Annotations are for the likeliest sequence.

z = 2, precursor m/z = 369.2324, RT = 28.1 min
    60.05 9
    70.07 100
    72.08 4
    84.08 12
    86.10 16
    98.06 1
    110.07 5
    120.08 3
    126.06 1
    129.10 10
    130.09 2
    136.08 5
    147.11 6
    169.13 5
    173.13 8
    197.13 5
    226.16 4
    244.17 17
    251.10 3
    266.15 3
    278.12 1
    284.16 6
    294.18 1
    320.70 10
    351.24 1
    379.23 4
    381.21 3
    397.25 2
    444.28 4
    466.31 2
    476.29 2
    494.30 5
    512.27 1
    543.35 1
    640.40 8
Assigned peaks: 70.07 is immonium P, 244.17 is y2, 86.10 is immonium L/I, 84.08 is immonium K-NH3, 129.10 is y1-H2O, 320.70 is y6 2+, 60.05 is immonium S, 640.40 is y6, 147.11 is y1, 284.16 is b3, 494.30 is b5, 197.13 is b2, 169.13 is a2, 72.08 is immonium V, 226.16 is y2-H2O, 381.21 is b4, 266.15 is b3-H2O, 466.31 is a5, 476.29 is b5-H2O, 397.25 is internal VSPL, 130.09 is y1-NH3
Rank 1: PVSPLPK
Assignment confidence: 50%
Other possibilities: VPSPLPK (prob. 25%); something else (prob. 25%)
The order of two neighbouring residues is in doubt.
Neutral mass: 736.450 Da

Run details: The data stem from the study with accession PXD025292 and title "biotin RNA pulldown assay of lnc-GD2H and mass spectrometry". Organism: Mus musculus. Experimental condition: strain: C2C12; material: myoblast cell protein extract; treatment: biotinylated lnc-GD2H RNA pulldown; extract: streptavidin RNA pulldown, excised gel band. For digestion, trypsin was used. Run on Q Exactive.